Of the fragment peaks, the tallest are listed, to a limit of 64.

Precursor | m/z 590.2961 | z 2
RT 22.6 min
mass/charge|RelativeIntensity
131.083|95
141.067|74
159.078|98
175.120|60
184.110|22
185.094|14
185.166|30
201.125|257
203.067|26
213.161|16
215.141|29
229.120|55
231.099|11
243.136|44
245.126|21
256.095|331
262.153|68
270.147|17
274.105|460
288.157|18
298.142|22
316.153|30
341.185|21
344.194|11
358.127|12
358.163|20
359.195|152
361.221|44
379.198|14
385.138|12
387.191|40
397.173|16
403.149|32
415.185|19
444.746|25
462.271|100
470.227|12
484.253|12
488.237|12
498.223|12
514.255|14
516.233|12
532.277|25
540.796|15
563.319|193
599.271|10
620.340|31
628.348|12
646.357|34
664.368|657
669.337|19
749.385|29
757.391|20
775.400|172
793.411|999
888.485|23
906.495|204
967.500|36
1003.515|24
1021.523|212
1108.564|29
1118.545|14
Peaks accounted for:
y1+: 175.120
y2+: 262.153
y3+: 361.221
y4+: 462.271
y5+: 563.319
y6+: 664.368
y7+: 793.411
y8+: 906.495
y9+: 1021.523
y10+: 1108.564
b2+: 159.078
b3+: 274.105
b4+: 387.191
b5+: 516.233
y2-NH3+: 245.126
y3-NH3+: 344.194
y6-H2O+: 646.357
y7-H2O+: 775.400
y8-H2O+: 888.485
y8-H2O++: 444.746
y9-H2O+: 1003.515
b2-H2O+: 141.067
b3-H2O+: 256.095
b5-H2O+: 498.223
b6-H2O+: 599.271
a2+: 131.083
a4+: 359.195
a5+: 488.237
int TV: 201.125
int SD: 203.067
int IE-CO: 215.141
int DI: 229.120
int ET: 231.099
int IE: 243.136
int TVS-H2O: 270.147
int TVS: 288.157
int SDI-H2O: 298.142
int SDI: 316.153
int DIE: 358.163
Proposed sequence: ASDIETTTVSR
Reliability: 0.99
PTMs: none | Chemical formula: C47H82N14O21 | Monoisotopic mass: 1178.5779 Da | Intensity explained: 91% | Bonds covered: 10 of 10 | Protein match: Uncharacterized protein LOC113496134 (LOC113496134, A0A7E5VRY9) | Organism: Trichoplusia ni | Observed mass: 1178.578 Da

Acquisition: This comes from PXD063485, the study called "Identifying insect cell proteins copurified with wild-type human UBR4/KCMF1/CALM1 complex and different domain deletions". Taxon: Trichoplusia ni. Conditions of this sample: strain: High Five cells; material: purified recombinant human UBR4/KCMF1/CALM1 complex with copurified insect proteins; extract: HisTrap affinity and size-exclusion purification. The protease used was trypsin. The instrument was Orbitrap Exploris 480, and the fragmentation method was HCD.